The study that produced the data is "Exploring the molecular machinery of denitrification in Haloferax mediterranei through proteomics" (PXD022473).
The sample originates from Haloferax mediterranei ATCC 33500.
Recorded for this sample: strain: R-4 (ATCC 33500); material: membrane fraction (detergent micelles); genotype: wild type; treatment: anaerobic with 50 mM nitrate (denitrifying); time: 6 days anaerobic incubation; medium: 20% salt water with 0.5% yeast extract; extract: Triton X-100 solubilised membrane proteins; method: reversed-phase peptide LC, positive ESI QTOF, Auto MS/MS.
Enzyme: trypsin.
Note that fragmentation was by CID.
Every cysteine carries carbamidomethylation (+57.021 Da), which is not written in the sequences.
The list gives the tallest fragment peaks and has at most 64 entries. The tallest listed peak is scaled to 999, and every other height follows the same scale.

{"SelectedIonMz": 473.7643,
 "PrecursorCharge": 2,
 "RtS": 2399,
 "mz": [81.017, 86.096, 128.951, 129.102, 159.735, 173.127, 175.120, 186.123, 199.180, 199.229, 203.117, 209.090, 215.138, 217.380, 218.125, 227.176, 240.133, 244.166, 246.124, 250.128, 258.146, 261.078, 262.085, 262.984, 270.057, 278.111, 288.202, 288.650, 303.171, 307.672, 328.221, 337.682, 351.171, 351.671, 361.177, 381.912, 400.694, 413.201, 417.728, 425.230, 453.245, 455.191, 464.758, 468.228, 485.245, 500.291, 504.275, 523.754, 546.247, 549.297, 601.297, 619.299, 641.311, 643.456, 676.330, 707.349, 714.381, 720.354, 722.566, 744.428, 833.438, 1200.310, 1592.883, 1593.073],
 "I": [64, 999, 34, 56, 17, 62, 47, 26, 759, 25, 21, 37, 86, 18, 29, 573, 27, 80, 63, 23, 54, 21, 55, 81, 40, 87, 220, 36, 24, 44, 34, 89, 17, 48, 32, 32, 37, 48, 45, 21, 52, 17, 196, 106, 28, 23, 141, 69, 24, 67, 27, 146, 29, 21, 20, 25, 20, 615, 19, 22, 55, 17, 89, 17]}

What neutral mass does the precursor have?
945.514 Da = 2 × (m/z − 1.00728).

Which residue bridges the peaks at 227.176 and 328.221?
A residue mass of 101.048, that of threonine (T), matches the observed gap of 101.045.

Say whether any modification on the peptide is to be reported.
None to report.

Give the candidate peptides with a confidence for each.
* LLTDTDIR - near certain, 99%

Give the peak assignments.
* 86.10 = imm(L/I)
* 199.18 = a2
* 720.35 = y6
* 227.18 = b2
* 288.20 = y2
* 464.76 = p-H2O²⁺
* 619.30 = y5
* 504.28 = y4
* 215.14 = LT internal
* 833.44 = y7
* 351.67 = y6-H2O²⁺
* 175.12 = y1
* 328.22 = b3
* 641.31 = b6-H2O
* 601.30 = y5-H2O

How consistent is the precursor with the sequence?
A theoretical m/z of 473.7638 puts the error at +1.0 ppm.

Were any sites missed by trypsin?
It has none.

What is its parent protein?
AsnC family transcriptional regulator (lrp, I3R177), residues 122 to 129.

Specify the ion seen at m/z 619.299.
The peak at m/z 619.299 belongs to y5, i.e. the last 5 residues (DTDIR), charge 1+.